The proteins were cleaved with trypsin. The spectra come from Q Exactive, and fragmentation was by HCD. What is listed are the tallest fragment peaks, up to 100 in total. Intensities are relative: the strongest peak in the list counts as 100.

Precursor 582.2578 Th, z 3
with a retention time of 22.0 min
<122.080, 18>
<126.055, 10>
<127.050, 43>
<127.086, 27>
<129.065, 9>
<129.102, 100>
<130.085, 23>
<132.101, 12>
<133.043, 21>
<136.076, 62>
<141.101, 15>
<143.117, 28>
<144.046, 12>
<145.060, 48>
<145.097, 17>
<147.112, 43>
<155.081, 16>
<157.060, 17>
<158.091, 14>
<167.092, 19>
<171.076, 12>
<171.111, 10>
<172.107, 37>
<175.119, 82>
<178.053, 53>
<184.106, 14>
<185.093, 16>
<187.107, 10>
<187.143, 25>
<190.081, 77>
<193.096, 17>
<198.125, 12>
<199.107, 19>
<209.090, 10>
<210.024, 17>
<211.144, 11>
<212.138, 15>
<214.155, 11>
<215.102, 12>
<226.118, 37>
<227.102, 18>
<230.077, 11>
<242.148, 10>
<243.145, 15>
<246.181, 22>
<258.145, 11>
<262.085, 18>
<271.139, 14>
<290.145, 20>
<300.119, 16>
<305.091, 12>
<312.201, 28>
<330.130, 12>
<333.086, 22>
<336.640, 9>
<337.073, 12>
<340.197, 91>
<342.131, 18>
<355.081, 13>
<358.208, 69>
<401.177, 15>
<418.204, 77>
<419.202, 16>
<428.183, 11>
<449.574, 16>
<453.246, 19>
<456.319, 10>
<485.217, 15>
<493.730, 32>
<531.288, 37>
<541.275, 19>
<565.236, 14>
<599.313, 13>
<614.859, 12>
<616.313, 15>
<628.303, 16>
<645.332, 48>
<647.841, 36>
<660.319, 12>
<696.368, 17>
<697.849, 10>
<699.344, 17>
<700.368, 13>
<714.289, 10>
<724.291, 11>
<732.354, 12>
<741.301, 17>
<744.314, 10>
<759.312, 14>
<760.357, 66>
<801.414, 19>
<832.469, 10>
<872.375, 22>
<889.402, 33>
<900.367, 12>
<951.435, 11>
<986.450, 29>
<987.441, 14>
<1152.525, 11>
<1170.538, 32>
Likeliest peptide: (+57.02)-DC(+57.02)NKPSPEDNIQDR
Reliability: leaning
Runners-up: D(+57.02)C(+57.02)NKPSPEDNIQDR (doubtful)
The doubt is over which residue is modified.
Neutral mass: 1743.752 Da
Assigned peaks under the best match: [(340.197, "NKP internal"), (175.119, "y1"), (418.204, "y3"), (760.357, "y6"), (145.060, "a1"), (645.332, "y5"), (531.288, "y4"), (889.402, "y7"), (1170.538, "y10"), (493.730, "y8 2+"), (986.450, "y8"), (333.086, "b2"), (872.375, "y7-NH3"), (133.043, "imm. C(cam)"), (290.145, "y2"), (342.131, "PED internal"), (741.301, "b6-H2O"), (628.303, "y5-NH3"), (401.177, "y3-NH3"), (485.217, "y8-NH3 2+"), (759.312, "b6"), (158.091, "y1-NH3"), (305.091, "a2"), (1152.525, "y10-H2O"), (336.640, "b5 2+")]